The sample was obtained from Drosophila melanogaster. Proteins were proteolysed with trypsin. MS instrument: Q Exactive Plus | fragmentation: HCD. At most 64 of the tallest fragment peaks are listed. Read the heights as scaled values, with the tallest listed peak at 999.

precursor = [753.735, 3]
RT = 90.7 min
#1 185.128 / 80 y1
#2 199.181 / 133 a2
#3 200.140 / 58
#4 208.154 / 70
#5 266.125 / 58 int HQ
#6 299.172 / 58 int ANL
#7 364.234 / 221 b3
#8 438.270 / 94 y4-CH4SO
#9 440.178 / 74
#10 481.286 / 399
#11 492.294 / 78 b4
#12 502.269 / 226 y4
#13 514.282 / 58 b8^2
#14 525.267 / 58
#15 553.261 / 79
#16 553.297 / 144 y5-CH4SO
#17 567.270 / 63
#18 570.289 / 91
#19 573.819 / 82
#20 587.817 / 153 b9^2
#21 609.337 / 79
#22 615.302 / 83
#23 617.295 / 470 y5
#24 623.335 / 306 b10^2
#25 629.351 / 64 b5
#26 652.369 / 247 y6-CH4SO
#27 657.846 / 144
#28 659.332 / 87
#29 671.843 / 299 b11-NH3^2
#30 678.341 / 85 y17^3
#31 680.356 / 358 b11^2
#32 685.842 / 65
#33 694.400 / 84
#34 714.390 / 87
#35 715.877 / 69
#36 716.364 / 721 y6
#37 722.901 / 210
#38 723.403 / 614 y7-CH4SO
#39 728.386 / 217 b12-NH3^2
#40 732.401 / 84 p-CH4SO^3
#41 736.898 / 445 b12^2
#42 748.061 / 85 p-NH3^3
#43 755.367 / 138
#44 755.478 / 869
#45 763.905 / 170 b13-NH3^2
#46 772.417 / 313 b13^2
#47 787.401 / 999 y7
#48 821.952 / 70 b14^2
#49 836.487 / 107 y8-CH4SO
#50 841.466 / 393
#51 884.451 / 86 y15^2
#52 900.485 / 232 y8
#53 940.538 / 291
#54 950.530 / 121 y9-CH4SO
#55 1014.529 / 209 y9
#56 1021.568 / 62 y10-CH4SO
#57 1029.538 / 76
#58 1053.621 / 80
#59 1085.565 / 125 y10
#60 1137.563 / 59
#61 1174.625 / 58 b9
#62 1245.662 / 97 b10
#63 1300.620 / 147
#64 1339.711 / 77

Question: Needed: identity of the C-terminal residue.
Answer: R, that is, arginine.

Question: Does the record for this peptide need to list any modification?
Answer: Yes, it carries a heavy SILAC label on K6, oxidation on M18 and a heavy SILAC label on R19.

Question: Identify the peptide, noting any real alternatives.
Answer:
- ILHQHK(+8.01)DFFANLAVDAVM(+15.99)R(+10.01) (confidence 99%)